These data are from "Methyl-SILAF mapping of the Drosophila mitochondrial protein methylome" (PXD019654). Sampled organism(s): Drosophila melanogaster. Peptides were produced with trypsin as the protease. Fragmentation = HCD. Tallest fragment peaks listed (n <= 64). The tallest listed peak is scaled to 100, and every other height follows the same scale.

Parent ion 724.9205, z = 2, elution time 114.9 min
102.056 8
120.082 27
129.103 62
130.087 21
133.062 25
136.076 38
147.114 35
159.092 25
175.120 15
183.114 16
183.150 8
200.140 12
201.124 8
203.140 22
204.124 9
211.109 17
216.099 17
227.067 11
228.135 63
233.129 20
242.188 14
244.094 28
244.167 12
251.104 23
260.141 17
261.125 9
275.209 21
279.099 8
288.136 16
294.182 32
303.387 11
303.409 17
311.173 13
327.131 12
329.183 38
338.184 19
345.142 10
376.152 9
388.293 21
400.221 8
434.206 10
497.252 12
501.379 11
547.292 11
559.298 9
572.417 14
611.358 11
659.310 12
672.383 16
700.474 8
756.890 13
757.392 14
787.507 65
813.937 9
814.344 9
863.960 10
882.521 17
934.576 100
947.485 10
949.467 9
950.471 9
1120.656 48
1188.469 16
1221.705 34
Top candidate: INTWFSQAILKK, confident
Precursor error: +5.3 ppm; Cleavages seen: 10 of 11; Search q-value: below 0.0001; Precursor neutral mass: 1447.826 Da; Residues whose order the peaks leave open: I1-N2
Fragment assignments:
102.056 8 n/a
120.082 27 immonium F
129.103 62 y1-H2O
130.087 21 y1-NH3
133.062 25 n/a
136.076 38 n/a
147.114 35 y1
159.092 25 immonium W
175.120 15 n/a
183.114 16 n/a
183.150 8 n/a
200.140 12 a2
201.124 8 n/a
203.140 22 n/a
204.124 9 n/a
211.109 17 b2-NH3
216.099 17 int. NT
227.067 11 n/a
228.135 63 b2
233.129 20 n/a
242.188 14 int. LK
244.094 28 n/a
244.167 12 n/a
251.104 23 n/a
260.141 17 int. TW-CO
261.125 9 n/a
275.209 21 y2
279.099 8 n/a
288.136 16 int. TW
294.182 32 n/a
303.387 11 n/a
303.409 17 n/a
311.173 13 b3-H2O
327.131 12 n/a
329.183 38 b3
338.184 19 n/a
345.142 10 n/a
376.152 9 n/a
388.293 21 y3
400.221 8 int. SQAI
434.206 10 int. FSQA
497.252 12 b4-H2O
501.379 11 y4
547.292 11 n/a
559.298 9 n/a
572.417 14 y5
611.358 11 y10(2+)
659.310 12 n/a
672.383 16 n/a
700.474 8 y6
756.890 13 n/a
757.392 14 n/a
787.507 65 y7
813.937 9 n/a
814.344 9 n/a
863.960 10 n/a
882.521 17 n/a
934.576 100 y8
947.485 10 n/a
949.467 9 n/a
950.471 9 n/a
1120.656 48 y9
1188.469 16 n/a
1221.705 34 y10